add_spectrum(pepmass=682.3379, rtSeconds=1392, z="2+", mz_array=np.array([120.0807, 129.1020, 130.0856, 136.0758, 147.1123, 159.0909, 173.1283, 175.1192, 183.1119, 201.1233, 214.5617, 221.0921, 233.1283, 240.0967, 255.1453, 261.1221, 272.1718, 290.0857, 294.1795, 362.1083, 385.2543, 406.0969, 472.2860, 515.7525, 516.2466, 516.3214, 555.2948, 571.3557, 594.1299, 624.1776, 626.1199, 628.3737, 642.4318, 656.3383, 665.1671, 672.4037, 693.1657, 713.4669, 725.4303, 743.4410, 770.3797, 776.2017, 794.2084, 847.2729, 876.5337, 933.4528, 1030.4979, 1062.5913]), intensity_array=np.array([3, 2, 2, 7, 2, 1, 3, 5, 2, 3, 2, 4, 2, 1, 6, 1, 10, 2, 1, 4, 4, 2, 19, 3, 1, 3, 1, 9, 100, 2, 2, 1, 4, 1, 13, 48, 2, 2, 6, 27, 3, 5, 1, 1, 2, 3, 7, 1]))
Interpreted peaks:
  1030.50 y9
  136.08 Imm-Y
  221.09 b2
  120.08 Imm-F
  770.38 y7
  515.75 y9^2
  933.45 y8
  129.10 y1-H2O
  130.09 y1-NH3
  147.11 y1
  656.34 y6
  555.29 y5
  294.18 y2
Leading candidate: YGLPYNTGGFFK (90%)
Mods: none; Elemental formula: C67H90N14O17; Calculated mass: 1362.6608 Da; Error: +0.3 ppm; Backbone bonds with an ion: 8 of 11; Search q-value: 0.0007; Residues the ladder does not order: Y1-G2, G8-F10

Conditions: The digest was prepared with trypsin. These are HCD spectra acquired on Q Exactive HF.